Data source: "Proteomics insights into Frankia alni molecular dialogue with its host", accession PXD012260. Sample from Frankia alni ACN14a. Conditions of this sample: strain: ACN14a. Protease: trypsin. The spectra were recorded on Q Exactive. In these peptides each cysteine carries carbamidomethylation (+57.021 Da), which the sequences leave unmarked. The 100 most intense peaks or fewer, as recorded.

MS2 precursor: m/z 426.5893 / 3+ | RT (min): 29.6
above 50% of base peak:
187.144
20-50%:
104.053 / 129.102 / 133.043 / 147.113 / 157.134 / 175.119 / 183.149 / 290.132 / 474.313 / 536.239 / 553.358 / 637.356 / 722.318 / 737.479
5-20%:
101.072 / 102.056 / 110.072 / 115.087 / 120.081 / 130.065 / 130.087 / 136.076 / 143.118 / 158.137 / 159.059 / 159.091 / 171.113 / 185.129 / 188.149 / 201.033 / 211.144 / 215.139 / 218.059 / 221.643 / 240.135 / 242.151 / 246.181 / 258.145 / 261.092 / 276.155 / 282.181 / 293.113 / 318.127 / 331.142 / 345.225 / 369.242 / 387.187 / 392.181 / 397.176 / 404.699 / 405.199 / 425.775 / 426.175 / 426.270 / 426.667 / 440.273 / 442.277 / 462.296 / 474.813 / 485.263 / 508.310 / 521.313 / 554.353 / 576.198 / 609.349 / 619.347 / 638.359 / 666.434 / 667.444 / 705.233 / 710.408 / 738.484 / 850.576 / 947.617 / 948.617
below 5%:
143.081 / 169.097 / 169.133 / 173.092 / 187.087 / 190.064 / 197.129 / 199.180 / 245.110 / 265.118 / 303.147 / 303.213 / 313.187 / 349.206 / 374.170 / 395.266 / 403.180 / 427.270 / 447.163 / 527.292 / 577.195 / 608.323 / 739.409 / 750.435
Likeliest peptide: LGCPLAIIHKR (99%)
PTMs: only the fixed ones
Calculated mass: 1276.7438 Da
Precursor mass error: +1.8 ppm
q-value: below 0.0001
From protein: Ribose-phosphate pyrophosphokinase (prs, Q0RCC1)
Position in protein: 191-201
Protein's organism: Frankia alni
Assigned peaks: 110.07: H immonium | 133.04: C(cam) immonium | 143.12: a2 | 171.11: b2 | 175.12: y1 | 282.18: internal-PLA | 303.15: a3 | 303.21: y2 | 331.14: b3 | 369.24: y6(2+) | 395.27: internal-PLAI | 440.27: y3 | 474.31: y8(2+) | 474.81: y8(2+) iso1 | 553.36: y4 | 666.43: y5 | 737.48: y6 | 738.48: y6 iso1 | 947.62: y8 | 948.62: y8 iso1